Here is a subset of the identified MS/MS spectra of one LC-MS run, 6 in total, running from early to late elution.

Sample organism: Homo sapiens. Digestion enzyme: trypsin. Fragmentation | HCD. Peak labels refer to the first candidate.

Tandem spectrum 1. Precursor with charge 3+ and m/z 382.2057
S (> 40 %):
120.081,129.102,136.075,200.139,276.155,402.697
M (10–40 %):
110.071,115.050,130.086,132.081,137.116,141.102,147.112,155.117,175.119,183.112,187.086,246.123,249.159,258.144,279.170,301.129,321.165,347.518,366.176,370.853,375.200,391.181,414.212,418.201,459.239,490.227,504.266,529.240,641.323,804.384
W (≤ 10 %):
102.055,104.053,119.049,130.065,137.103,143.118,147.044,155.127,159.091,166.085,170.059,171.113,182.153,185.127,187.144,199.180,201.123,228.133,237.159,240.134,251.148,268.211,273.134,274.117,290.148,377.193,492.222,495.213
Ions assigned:
- 147.11: y(1) +K
- 276.16: y(2) +E
- 391.18: y(3) +D
- 504.27: y(4) +L
- 641.32: y(5) +H
- 321.17: y(5)++
- 804.38: y(6) +Y
- 402.70: y(6)++
- 459.24: y(7)++ +L
- 228.13: b(2) +NI
- 129.10: y(1)-H2O
- 130.09: y(1)-NH3
- 258.14: y(2)-H2O
- 187.09: y(3)-H2O++
- 200.14: a(2)
- 251.15: internal HL
- 273.13: internal YH-CO
- 301.13: internal YH
- 366.18: internal HLD
- 414.21: internal LYH
- 529.24: internal YHLD
- 102.06: imm E
- 110.07: imm H
- 136.08: imm Y
Putative IDs:
  NILYHLDEK	0.99
Stretches of unproven order: N1-I2

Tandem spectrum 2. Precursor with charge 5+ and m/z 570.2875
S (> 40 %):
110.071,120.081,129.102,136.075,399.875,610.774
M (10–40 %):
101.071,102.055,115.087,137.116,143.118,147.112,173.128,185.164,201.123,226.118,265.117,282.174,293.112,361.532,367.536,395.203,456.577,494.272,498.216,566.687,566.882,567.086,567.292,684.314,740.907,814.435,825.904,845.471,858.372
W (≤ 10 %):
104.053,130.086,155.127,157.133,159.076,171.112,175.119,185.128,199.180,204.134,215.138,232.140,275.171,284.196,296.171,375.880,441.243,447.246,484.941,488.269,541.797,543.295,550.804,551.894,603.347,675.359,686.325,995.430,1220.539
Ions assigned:
- 175.12: y(1) +R
- 232.14: y(2) +G
- 395.20: y(3) +Y
- 686.33: y(5) +YQ
- 858.37: y(7) +GD
- 995.43: y(8) +H
- 498.22: y(8)++
- 1220.54: y(10) +PQ
- 610.77: y(10)++
- 684.31: y(11)++ +F
- 825.90: y(14)++ +GLL
- 296.17: b(5)++
- 541.80: b(9)++
- 361.53: b(9)+++
- 399.88: b(10)+++ +N[+0.9840]
- 456.58: b(12)+++ +GL
- 740.91: b(13)++ +L
- 494.27: b(13)+++
- 814.44: b(14)++ +F
- 543.30: b(14)+++
- 675.36: b(12)-H2O++
- 566.69: prec-H2O^5
- 566.88: prec-NH3^5
- 143.12: internal GL-CO
- 171.11: internal GL
- 226.12: internal PQ
- 284.20: internal GLL
- 101.07: imm Q
- 102.06: imm E
- 110.07: imm H
- 120.08: imm F
- 136.08: imm Y
- 567.09: prec-NH3^5 M+1
- 567.29: prec-NH3^5 M+2
Putative IDs:
  HRSPLEKPHN[+0.9840]GLLFPQHGDYQYGR	0.99
Stretches of unproven order: H1-L5, E6-H9, G11-L12, P15-Q16, G18-D19, Y20-Q21

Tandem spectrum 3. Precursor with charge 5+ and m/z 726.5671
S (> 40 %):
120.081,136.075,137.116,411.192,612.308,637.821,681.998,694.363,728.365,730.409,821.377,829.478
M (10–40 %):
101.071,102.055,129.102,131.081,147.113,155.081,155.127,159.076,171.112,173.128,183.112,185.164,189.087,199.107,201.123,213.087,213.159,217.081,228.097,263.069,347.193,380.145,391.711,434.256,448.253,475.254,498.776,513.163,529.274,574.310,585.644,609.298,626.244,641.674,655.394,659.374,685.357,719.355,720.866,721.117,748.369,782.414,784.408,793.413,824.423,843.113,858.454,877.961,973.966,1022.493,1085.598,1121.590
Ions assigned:
- 609.30: y(5)
- 821.38: y(7) +PD
- 411.19: y(7)++
- 973.97: y(18)++
- 1022.49: y(19)++ +P
- 682.00: y(19)+++
- 529.27: b(4)
- 782.41: b(7) +PGV
- 391.71: b(7)++
- 448.25: b(8)++ +I
- 498.78: b(9)++ +T
- 637.82: b(11)++ +YD
- 694.36: b(12)++ +L
- 793.41: b(14)++ +PT
- 685.36: b(12)-H2O++
- 784.41: b(14)-H2O++
- 102.06: a(1)
- 380.15: internal TYD
- 136.08: imm Y
Putative IDs:
  EKRDPGVITYDLPTPPGEKKDVSGPMPDSYSPR	0.90
Stretches of unproven order: E1-D4, P5-V7, Y10-D11, P13-T14, P16-M26, P27-D28, S29-R33

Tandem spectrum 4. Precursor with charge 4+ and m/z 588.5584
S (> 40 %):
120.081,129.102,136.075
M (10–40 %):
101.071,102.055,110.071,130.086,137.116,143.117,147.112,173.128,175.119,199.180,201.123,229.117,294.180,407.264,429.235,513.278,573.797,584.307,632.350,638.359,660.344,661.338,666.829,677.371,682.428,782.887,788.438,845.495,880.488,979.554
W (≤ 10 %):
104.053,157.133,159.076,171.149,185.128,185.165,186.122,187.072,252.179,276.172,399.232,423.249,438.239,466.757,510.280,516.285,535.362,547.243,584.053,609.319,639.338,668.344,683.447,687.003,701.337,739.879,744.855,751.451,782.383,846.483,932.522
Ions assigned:
- 147.11: y(1) +K
- 294.18: y(2) +F
- 407.26: y(3) +I
- 535.36: y(4) +K
- 682.43: y(5) +F
- 845.50: y(6) +Y
- 423.25: y(6)++
- 932.52: y(7) +S
- 510.28: y(8)++ +S
- 782.38: y(14)++
- 399.23: b(3) +RIE
- 513.28: b(4) +N
- 660.34: b(5) +F
- 788.44: b(6) +K
- 438.24: b(7)++ +S
- 516.29: b(9)++ +GV
- 573.80: b(10)++ +D
- 609.32: b(11)++ +A
- 666.83: b(12)++ +D
- 129.10: y(1)-H2O
- 130.09: y(1)-NH3
- 276.17: y(2)-H2O
- 252.18: b(2)-H2O
- 429.24: b(7)-H2O++
- 701.34: b(13)-H2O++
- 744.86: b(14)-H2O++
- 632.35: a(5)
- 584.05: prec-H2O++++
- 159.08: internal DA-CO
- 187.07: internal DA
- 102.06: imm E
- 120.08: imm F
- 136.08: imm Y
- 584.31: prec-H2O++++ M+1
- 782.89: y(14)++ M+1
Putative IDs:
  RIENFKSGVDADSSYFKIFK	0.99
Stretches of unproven order: R1-E3, G8-V9

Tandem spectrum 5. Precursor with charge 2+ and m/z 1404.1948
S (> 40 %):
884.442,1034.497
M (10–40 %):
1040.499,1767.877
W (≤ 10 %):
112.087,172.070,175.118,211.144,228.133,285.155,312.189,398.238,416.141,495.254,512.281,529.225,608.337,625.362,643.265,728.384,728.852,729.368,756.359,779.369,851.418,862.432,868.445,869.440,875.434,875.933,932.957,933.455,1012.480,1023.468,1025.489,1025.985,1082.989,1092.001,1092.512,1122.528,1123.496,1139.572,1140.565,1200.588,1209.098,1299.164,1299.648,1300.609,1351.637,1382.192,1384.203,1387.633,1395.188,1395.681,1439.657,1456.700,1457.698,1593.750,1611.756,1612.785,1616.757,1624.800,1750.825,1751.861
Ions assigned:
- 175.12: y(1) +R
- 728.38: y(5)
- 1139.57: y(9)
- 1456.70: y(12) +PGY
- 779.37: y(13)++ +T
- 1767.88: y(15) +PL
- 884.44: y(15)++
- 1034.50: y(19)++
- 1092.00: y(20)++ +N[+0.9840]
- 172.07: b(2) +GN
- 285.16: b(3) +I
- 398.24: b(4) +L
- 512.28: b(5) +N
- 625.36: b(6) +L
- 868.45: b(9) +N[+0.9840]GA
- 1040.50: b(11) +GD
- 1025.49: y(8)-NH3
- 1122.53: y(9)-NH3
- 1439.66: y(12)-NH3
- 1750.83: y(15)-NH3
- 875.43: y(15)-H2O++
- 875.93: y(15)-NH3++
- 932.96: y(16)-H2O++
- 933.46: y(16)-NH3++
- 1025.99: y(19)-NH3++
- 1082.99: y(20)-H2O++
- 495.25: b(5)-NH3
- 608.34: b(6)-NH3
- 851.42: b(9)-NH3
- 1023.47: b(11)-NH3
- 1395.19: prec-H2O++
- 1395.68: prec-NH3++
- 211.14: internal PL
- 228.13: internal NI
- 312.19: internal PLT
- 112.09: imm R-NH3
- 869.44: b(9) M+1
- 1092.51: y(20)++ M+1
- 1140.57: y(9) M+1
- 1457.70: y(12) M+1
Putative IDs:
  GNILNLN[+0.9840]GAGDPLTPGYPANEYAYRR	0.99
Stretches of unproven order: G1-N2, G8-A9, G10-D11, P12-L13, P15-Y17, P18-E21, Y22-R25

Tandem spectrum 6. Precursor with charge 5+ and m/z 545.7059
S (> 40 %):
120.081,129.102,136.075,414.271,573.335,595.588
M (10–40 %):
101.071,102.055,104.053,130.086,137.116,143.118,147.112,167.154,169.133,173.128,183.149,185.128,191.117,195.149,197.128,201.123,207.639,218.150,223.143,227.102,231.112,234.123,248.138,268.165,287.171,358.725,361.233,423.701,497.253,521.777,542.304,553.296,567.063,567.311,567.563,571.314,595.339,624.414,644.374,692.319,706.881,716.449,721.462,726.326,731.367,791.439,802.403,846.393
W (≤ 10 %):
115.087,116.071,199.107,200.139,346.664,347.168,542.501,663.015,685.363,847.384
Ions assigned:
- 147.11: y(1) +K
- 218.15: y(2) +A
- 414.27: y(4) +PV
- 207.64: y(4)++
- 721.46: y(7) +PPI
- 361.23: y(7)++
- 347.17: b(3) +QFA
- 129.10: y(1)-H2O
- 130.09: y(1)-NH3
- 200.14: y(2)-H2O
- 201.12: y(2)-NH3
- 101.07: a(1)
- 248.14: a(2)
- 542.30: prec-NH3^5
- 268.17: internal PVA
- 102.06: imm E
- 120.08: imm F
- 136.08: imm Y
- 542.50: prec-NH3^5 M+1
Putative IDs:
  QFAPEYEKIANILKDKDPPIPVAK	0.90
Stretches of unproven order: Q1-A3, P4-D17, P18-I20, P21-V22